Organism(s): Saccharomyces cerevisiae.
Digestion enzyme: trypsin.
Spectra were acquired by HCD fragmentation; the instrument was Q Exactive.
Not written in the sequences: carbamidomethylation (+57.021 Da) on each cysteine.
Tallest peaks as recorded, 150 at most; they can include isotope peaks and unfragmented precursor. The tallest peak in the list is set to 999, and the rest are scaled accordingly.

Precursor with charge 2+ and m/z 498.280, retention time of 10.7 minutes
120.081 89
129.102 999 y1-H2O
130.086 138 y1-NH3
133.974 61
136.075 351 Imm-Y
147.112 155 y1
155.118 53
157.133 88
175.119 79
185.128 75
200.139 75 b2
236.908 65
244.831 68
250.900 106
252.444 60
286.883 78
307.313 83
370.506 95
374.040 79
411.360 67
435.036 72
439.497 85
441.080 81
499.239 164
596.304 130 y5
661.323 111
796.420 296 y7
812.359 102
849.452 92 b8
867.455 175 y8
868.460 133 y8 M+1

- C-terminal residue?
  Lysine [K].

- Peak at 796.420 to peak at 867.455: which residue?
  The distance between the peaks is 71.035, which fits the residue mass of alanine (A), 71.037.

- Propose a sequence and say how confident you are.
  KASLTNAYK - very high